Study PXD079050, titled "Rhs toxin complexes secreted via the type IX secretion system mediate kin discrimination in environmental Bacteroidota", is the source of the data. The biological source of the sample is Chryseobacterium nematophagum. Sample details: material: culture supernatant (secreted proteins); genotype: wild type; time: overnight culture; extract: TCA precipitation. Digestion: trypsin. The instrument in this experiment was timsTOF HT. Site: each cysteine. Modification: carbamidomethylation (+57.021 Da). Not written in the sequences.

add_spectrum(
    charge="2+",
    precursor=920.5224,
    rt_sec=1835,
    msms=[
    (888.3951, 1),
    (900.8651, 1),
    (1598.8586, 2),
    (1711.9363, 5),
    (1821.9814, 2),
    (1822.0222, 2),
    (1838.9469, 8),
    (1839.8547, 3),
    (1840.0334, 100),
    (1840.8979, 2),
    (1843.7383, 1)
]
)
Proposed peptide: KLIGATNPAEAAEGTIRK
Confidence: 60%
Also possible: none
Observed mass: 1839.030 Da
Marked peaks: 1598.8586 = y16 | 1711.9363 = y17 | 1840.0334 = parent